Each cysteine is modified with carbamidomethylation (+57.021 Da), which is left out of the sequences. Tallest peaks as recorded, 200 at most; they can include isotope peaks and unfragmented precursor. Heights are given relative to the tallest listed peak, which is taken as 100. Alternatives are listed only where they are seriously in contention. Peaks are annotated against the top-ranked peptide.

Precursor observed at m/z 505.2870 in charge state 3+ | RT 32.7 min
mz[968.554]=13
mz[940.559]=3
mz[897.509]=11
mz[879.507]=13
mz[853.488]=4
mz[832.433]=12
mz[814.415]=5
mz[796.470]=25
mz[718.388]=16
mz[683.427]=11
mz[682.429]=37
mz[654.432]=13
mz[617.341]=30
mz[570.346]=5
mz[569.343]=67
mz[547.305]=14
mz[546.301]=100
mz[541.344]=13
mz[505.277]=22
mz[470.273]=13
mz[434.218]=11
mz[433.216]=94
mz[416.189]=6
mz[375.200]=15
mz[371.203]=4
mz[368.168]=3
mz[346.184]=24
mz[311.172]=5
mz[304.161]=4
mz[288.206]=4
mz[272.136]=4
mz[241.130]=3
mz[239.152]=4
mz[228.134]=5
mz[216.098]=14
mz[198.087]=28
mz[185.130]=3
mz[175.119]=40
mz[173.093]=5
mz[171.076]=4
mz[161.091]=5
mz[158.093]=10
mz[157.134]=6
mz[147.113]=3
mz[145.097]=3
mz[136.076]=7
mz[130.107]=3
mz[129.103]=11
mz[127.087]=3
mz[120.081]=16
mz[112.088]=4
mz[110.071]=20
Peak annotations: 112.088 (immonium R-NH3) | 120.081 (b2-NH3++) | 145.097 (int(TA-CO)) | 157.134 (int(AI-CO)) | 158.093 (y1-NH3) | 173.093 (int(TA)) | 175.119 (y1) | 185.130 (int(AI)) | 198.087 (int(NT-H2O)) | 216.098 (int(NT)) | 228.134 (int(IN)) | 239.152 (b2-NH3) | 272.136 (y2-NH3) | 346.184 (y3) | 371.203 (b3) | 416.189 (y4-NH3) | 433.216 (y4) | 434.218 (y4 iso1) | 470.273 (b4) | 541.344 (a5) | 546.301 (y5) | 547.305 (y5 iso1) | 569.343 (b5) | 570.346 (b5 iso1) | 617.341 (y6) | 654.432 (a6) | 682.429 (b6) | 683.427 (b6 iso1) | 718.388 (y7) | 796.470 (b7) | 814.415 (y8-H2O) | 832.433 (y8) | 879.507 (b8-H2O) | 897.509 (b8) | 940.559 (a9) | 968.554 (b9)
Matches:
1) VRDVVINTAISGNR [0.75]
2) VRDVVLNTAISGNR [0.25]

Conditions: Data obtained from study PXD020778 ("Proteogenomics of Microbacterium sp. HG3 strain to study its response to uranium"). The sample was taken from Microbacterium sp. The sample: strain: HG3. Peptides were produced with trypsin as the protease. Acquisition instrument: Q Exactive HF.